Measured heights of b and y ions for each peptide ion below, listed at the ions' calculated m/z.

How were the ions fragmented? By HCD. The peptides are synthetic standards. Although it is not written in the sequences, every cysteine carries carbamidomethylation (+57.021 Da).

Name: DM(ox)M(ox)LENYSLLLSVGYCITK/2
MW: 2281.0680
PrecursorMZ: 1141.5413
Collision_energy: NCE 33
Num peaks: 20
147.113 90 y1
248.160 200 y2
263.070 500 b2
361.245 130 y3
410.105 919 b3
521.275 410 y4
523.189 280 b4
652.232 230 b5
684.339 200 y5
741.360 999 y6
766.275 40 b6
840.428 360 y7
927.460 929 y8
1040.544 559 y9
1153.629 390 y10
1242.538 40 b10
1266.713 180 y11
1353.745 470 y12
1516.808 120 y13
1630.851 110 y14

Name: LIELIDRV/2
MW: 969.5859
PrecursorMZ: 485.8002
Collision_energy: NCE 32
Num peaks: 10
118.086 250 y1
227.175 200 b2
274.187 120 y2
356.218 80 b3
389.214 100 y3
502.298 180 y4
615.382 320 y5
744.425 999 y6
853.514 270 b7
857.509 130 y7

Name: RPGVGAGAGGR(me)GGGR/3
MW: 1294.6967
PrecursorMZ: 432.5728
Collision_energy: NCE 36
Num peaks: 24
175.119 40 y1
269.658 40 b6++
287.164 20 y6++
289.162 10 y3
298.169 40 b7++
311.183 40 b3
333.688 20 b8++
346.183 150 y4
379.704 20 y9++
410.251 20 b4
415.223 70 y10++
443.734 200 y11++
467.272 110 b5
493.268 130 y12++
521.779 410 y13++
538.310 40 b6
561.300 100 b14++
570.305 999 y14++
595.331 280 b7
630.343 10 y7
666.368 50 b8
723.390 40 b9
780.411 70 b10
886.460 20 y11

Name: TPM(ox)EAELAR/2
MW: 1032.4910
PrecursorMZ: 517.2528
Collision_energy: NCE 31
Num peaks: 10
175.119 50 y1
199.108 80 b2
359.240 50 y3
418.203 40 y7++
466.729 999 y8++
488.283 90 y4
559.320 290 y5
688.362 400 y6
835.398 270 y7
932.451 30 y8

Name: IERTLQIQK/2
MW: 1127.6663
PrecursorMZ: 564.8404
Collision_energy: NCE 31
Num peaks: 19
147.113 360 y1
243.134 50 b2
275.171 220 y2
371.216 280 b6++
388.255 150 y3
399.235 50 b3
427.758 70 b7++
443.777 110 y7++
491.788 40 b8++
500.283 60 b4
508.298 40 y8++
516.314 50 y4
613.367 200 b5
730.446 50 y6
741.425 999 b6
854.509 859 b7
886.547 40 y7
982.568 569 b8
1015.589 30 y8